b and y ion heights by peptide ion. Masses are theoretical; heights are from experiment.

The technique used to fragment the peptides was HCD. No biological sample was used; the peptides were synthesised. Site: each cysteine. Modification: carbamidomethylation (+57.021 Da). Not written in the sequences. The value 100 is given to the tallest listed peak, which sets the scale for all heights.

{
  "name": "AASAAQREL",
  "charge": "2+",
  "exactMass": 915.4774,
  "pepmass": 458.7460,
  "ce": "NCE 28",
  "mz": [132.102, 143.081, 230.114, 273.156, 301.151, 308.674, 344.193, 372.188, 387.709, 393.199, 417.246, 545.304, 616.341, 656.347, 687.378, 774.410, 845.448],
  "intensity": [11, 38, 19, 3, 6, 10, 6, 3, 10, 1, 13, 44, 100, 2, 44, 99, 8],
  "ion": ["y1", "b2", "b3", "y4^2", "b4", "y5^2", "y6^2", "b5", "y7^2", "b8^2", "y3", "y4", "y5", "b7", "y6", "y7", "y8"]
}

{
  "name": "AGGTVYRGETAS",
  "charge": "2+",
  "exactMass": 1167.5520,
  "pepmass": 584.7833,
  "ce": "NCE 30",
  "mz": [106.050, 129.066, 177.087, 186.087, 278.135, 287.135, 386.203, 441.719, 446.220, 492.243, 496.743, 532.262, 549.267, 620.300, 705.368, 762.389, 783.363, 882.432, 891.432, 983.479, 992.480, 1040.501, 1063.517, 1097.522],
  "intensity": [27, 19, 40, 17, 8, 31, 9, 3, 4, 3, 15, 9, 4, 22, 15, 7, 100, 65, 40, 13, 49, 17, 20, 12],
  "ion": ["y1", "b2", "y2", "b3", "y3", "b4", "b5", "y8^2", "b9^2", "y9^2", "b10^2", "b11^2", "b6", "y6", "b7", "b8", "y7", "y8", "b9", "y9", "b10", "y10", "b11", "y11"]
}

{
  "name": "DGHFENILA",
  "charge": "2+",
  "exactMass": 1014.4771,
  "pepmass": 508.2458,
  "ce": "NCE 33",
  "mz": [203.139, 310.115, 350.638, 407.180, 457.183, 586.226, 700.269, 813.353, 926.437],
  "intensity": [30, 18, 6, 2, 13, 17, 100, 71, 1],
  "ion": ["y2", "b3", "b6^2", "b7^2", "b4", "b5", "b6", "b7", "b8"]
}

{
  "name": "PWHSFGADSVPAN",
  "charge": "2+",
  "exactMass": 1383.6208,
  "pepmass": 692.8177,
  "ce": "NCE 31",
  "mz": [133.061, 204.098, 301.151, 400.219, 421.198, 449.696, 493.212, 508.230, 655.299, 712.320, 783.357, 898.384, 985.416, 1084.485, 1252.575],
  "intensity": [26, 11, 100, 1, 8, 3, 6, 4, 4, 2, 8, 8, 13, 22, 1],
  "ion": ["y1", "y2", "y3", "y4", "b3", "b8^2", "b9^2", "b4", "b5", "b6", "b7", "b8", "b9", "b10", "b12"]
}

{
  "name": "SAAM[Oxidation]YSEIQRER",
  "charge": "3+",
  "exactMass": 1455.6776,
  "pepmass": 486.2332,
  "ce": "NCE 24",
  "mz": [159.076, 175.119, 230.114, 351.206, 377.149, 415.728, 459.244, 540.775, 614.293, 649.812, 685.330],
  "intensity": [19, 1, 6, 2, 3, 2, 12, 47, 42, 100, 6],
  "ion": ["b2", "y1", "b3", "y5^2", "b4", "y6^2", "y7^2", "y8^2", "y9^2", "y10^2", "y11^2"]
}

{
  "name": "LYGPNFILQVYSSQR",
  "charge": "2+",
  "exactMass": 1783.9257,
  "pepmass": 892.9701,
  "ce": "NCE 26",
  "mz": [175.119, 277.155, 303.178, 334.176, 390.210, 477.242, 545.272, 640.305, 692.340, 726.386, 739.373, 754.896, 805.424, 836.428, 867.432, 918.508, 980.516, 1046.567, 1093.600, 1145.635, 1240.668, 1308.699, 1354.711, 1451.764, 1508.786],
  "intensity": [5, 7, 3, 6, 10, 29, 4, 54, 16, 43, 37, 64, 16, 18, 58, 6, 100, 4, 50, 7, 18, 2, 6, 6, 16],
  "ion": ["y1", "b2", "y2", "b3", "y3", "y4", "b5", "y5", "b6", "y12^2", "y6", "y13^2", "b7", "y14^2", "y7", "b8", "y8", "b9", "y9", "b10", "y10", "b11", "y11", "y12", "y13"]
}

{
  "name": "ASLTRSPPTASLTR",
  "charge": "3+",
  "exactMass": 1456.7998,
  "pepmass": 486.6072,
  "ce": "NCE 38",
  "mz": [159.076, 175.119, 276.167, 373.208, 389.251, 421.740, 476.283, 529.309, 543.307, 547.320, 593.831, 616.341, 642.351, 648.367, 650.373, 693.889, 745.420, 842.473, 911.495, 929.505],
  "intensity": [28, 100, 17, 6, 14, 10, 49, 26, 7, 58, 25, 14, 5, 34, 42, 20, 29, 14, 12, 8],
  "ion": ["b2", "y1", "y2", "b4", "y3", "y8^2", "y4", "b5", "y10^2", "y5", "y11^2", "b6", "b13^2", "y6", "y12^2", "y13^2", "y7", "y8", "b9", "y9"]
}

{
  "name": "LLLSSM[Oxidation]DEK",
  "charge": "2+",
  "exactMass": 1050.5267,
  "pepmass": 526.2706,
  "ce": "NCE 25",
  "mz": [227.175, 276.155, 340.259, 413.187, 427.292, 469.729, 538.218, 625.250, 712.282, 776.386, 825.366, 938.450],
  "intensity": [71, 3, 7, 15, 2, 4, 2, 10, 44, 1, 100, 9],
  "ion": ["b2", "y2", "b3", "y7^2", "b4", "y8^2", "y4", "y5", "y6", "b7", "y7", "y8"]
}

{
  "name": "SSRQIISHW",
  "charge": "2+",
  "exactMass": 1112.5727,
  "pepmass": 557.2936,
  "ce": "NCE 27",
  "mz": [175.071, 205.097, 331.172, 342.156, 386.719, 429.188, 455.249, 459.231, 470.262, 513.778, 542.272, 572.315, 655.356, 685.399, 772.431, 783.415, 909.490],
  "intensity": [1, 21, 5, 41, 3, 39, 100, 3, 2, 2, 14, 16, 2, 59, 80, 2, 32],
  "ion": ["b2", "y1", "b3", "y2", "b7^2", "y3", "b8^2", "b4", "y7^2", "y8^2", "y4", "b5", "y5", "b6", "b7", "y6", "b8"]
}

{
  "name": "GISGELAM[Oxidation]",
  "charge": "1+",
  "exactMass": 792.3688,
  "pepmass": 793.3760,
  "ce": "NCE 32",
  "mz": [166.053, 171.113, 237.090, 258.145, 315.166, 350.174, 444.209, 479.217, 557.293, 623.271, 628.330],
  "intensity": [100, 7, 77, 13, 9, 39, 69, 10, 20, 9, 9],
  "ion": ["y1", "b2", "y2", "b3", "b4", "y3", "b5", "y4", "b6", "y6", "b7"]
}